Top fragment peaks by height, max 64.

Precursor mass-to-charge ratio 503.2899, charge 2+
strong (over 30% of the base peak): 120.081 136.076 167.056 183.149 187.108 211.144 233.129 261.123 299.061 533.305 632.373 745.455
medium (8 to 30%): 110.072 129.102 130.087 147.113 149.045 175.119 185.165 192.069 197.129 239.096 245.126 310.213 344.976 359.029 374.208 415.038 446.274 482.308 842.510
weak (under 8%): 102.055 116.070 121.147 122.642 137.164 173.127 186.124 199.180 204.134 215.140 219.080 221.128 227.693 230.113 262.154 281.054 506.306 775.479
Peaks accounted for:
- 175.119: y1 +R
- 262.154: y2 +S
- 446.274: y4 +AL
- 533.305: y5 +S
- 632.373: y6 +V
- 745.455: y7 +L
- 842.510: y8 +P
- 261.123: b2 +YP
- 374.208: b3 +L
- 245.126: y2-NH3
- 233.129: a2
- 183.149: internal PL-CO
- 187.108: internal VS
- 211.144: internal PL
- 310.213: internal PLV
- 136.076: immonium Y
Proposed peptides: {"YPLVSALSR": "99%"}
Molecular formula: C46H76N12O13 | Precursor error: -0.2 ppm | From protein: Argininosuccinate synthase (argG, O34347) | Observed mass: 1004.565 Da

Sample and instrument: Organism(s): Bacillus subtilis subsp. subtilis str. 168. Sample details: strain: 168. Digestion of the proteins employed trypsin. Measurements were performed with Q Exactive as the instrument.